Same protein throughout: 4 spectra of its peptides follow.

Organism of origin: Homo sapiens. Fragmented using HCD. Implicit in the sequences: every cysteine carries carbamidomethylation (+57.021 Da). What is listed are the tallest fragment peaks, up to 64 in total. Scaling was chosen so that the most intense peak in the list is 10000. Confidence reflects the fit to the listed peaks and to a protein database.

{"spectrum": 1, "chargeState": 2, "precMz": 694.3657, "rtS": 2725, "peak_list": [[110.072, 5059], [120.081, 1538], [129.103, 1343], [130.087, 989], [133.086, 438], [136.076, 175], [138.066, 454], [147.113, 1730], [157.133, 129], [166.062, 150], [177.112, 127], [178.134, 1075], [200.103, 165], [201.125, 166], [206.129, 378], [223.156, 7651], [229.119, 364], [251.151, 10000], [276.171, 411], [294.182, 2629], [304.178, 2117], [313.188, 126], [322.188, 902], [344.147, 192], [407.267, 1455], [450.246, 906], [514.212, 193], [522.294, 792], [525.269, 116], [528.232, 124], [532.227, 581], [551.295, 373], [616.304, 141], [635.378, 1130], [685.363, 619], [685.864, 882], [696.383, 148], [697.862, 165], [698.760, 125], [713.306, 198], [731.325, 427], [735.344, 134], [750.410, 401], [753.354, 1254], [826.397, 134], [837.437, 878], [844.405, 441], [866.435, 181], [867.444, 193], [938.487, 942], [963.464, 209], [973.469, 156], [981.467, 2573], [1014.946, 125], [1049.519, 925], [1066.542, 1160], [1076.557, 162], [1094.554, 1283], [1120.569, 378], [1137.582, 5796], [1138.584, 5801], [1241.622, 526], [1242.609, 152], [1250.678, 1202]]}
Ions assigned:
110.07: Imm-H
120.08: Imm-F
129.10: y1-H2O
130.09: y1-NH3
147.11: y1
200.10: int AQ
201.13: int DL-CO
223.16: a2
229.12: int DL
251.15: b2
276.17: y2-H2O
294.18: y2
304.18: b3-H2O
313.19: int LAQ
322.19: b3
344.15: int DLD
407.27: y3
450.25: b4
522.29: y4
551.30: b5
635.38: y5
685.36: p-H2O++
685.86: p-H2O++ M+1
735.34: b7-H2O
750.41: y6
753.35: b7
837.44: y7
866.44: b8
867.44: b8 M+1
938.49: y8
963.46: b9-H2O
981.47: b9
1049.52: y9-NH3
1066.54: y9
1094.55: b10
1137.58: y10
1138.58: y10 M+1
1241.62: b11
1250.68: y11
Assignment: HLAQTSDLDLFK, 0.99

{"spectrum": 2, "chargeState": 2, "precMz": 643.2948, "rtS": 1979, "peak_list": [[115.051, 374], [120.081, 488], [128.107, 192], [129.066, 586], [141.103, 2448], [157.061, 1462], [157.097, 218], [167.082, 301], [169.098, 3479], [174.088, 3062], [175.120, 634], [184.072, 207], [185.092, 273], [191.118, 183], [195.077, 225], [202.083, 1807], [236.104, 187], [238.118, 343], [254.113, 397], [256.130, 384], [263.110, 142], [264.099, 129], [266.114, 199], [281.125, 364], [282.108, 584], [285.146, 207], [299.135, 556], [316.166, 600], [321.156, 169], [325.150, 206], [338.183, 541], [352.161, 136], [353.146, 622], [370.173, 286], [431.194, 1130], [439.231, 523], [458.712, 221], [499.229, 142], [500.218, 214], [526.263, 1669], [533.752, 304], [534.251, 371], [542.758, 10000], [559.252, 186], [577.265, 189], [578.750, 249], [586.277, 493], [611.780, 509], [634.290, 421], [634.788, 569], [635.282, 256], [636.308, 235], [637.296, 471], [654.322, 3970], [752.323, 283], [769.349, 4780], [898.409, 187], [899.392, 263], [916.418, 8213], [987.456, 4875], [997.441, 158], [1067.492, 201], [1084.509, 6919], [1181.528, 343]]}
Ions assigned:
120.08: Imm-F
141.10: int PA-CO
157.10: int SP-CO
167.08: int SP-H2O
169.10: int PA
174.09: a2
175.12: y1
184.07: b2-H2O
185.09: int SP
202.08: b2
238.12: int SPA-H2O
256.13: int SPA
281.13: b3-H2O
282.11: b3-NH3
299.14: b3
316.17: int PAF
321.16: y2-NH3
338.18: y2
352.16: b4-H2O
353.15: b4-NH3
370.17: b4
431.19: int PAFD
439.23: y3
458.71: y7++
499.23: b5-H2O
500.22: b5-NH3
526.26: y4
533.75: y9-H2O++
534.25: y9-H2O++ M+1
542.76: y9++
559.25: int PAFDQ
577.27: y10-H2O++
586.28: y10++
634.29: p-H2O++
634.79: p-NH3++
636.31: y5-H2O
637.30: y5-NH3
654.32: y5
752.32: y6-NH3
769.35: y6
898.41: y7-H2O
899.39: y7-NH3
916.42: y7
987.46: y8
1067.49: y9-NH3
1084.51: y9
Assignment: NSPAFDQSTYR, 0.99

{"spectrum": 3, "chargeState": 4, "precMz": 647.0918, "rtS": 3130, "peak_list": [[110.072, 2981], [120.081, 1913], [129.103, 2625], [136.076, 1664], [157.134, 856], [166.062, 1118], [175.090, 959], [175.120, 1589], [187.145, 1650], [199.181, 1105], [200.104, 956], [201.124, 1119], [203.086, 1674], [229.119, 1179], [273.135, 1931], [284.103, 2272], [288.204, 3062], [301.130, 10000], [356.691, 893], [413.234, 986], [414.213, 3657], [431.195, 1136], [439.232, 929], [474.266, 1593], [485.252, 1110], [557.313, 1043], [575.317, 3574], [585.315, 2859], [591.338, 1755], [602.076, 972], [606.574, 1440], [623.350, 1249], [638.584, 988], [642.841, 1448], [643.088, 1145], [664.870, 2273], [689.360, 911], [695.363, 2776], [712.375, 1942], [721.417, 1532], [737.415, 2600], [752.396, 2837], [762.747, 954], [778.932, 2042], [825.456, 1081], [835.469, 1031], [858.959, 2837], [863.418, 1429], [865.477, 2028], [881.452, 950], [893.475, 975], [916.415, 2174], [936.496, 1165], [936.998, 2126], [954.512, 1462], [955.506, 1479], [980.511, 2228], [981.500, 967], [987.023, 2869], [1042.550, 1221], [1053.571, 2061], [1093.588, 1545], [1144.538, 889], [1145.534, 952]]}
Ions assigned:
110.07: Imm-H
120.08: Imm-F
136.08: Imm-Y
175.12: y1
200.10: int AQ
201.12: int DL-CO
229.12: int DL
273.14: a2
288.20: y2
301.13: b2
356.69: y6++
413.23: y7++
414.21: b3
474.27: y4
485.25: b4
557.31: y14+++
575.32: y5
591.34: y10++
642.84: p-NH3++++
643.09: p-NH3++++ M+1
664.87: y11++
712.38: y6
721.42: y12++
778.93: y13++
825.46: y7
835.47: y14++
916.42: b8
936.50: y16++
937.00: y16++ M+1
954.51: y8
955.51: y8 M+1
987.02: y17++
1042.55: y18-NH3++
1053.57: y9
1144.54: b10
1145.53: b10 M+1
Assignment: YHLAQTSDLDLFKVELHTGEIR, 0.99

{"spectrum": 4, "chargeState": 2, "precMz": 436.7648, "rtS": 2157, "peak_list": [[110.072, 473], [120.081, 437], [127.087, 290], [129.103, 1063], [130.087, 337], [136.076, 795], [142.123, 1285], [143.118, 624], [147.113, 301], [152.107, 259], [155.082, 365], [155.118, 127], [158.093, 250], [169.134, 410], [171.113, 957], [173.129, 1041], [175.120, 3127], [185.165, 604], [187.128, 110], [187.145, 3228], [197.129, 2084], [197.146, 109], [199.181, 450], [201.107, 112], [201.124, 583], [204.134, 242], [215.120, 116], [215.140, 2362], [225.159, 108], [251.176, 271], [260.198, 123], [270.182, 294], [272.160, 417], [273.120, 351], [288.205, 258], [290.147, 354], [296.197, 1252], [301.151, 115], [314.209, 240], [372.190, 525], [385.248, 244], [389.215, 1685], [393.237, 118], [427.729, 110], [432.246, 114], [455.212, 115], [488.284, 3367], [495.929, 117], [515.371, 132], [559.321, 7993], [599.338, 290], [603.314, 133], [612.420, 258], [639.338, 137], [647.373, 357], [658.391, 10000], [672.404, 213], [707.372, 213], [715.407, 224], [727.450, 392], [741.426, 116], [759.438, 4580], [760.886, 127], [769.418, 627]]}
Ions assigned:
143.12: int VA-CO
158.09: y1-NH3
171.11: int VA
173.13: int TV-CO
175.12: y1
187.15: a2
197.13: b2-H2O
201.12: int TV
215.14: b2
270.18: int VAV
272.16: int TVA
273.12: y2-NH3
290.15: y2
296.20: b3-H2O
314.21: b3
372.19: y3-NH3
385.25: b4
389.22: y3
488.28: y4
559.32: y5
658.39: y6
741.43: y7-H2O
759.44: y7
Assignment: ITVAVVDR, 0.99

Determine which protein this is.
Protocadherin alpha-C2 (PCDHAC2, Q9Y5I4).

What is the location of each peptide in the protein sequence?
NSPAFDQSTYR (253-263), YHLAQTSDLDLFKVELHTGEIR (622-643), HLAQTSDLDLFK (623-634), ITVAVVDR (676-683).

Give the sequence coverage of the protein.
The peptides cover 41 of the 1007 residues, i.e. 4%.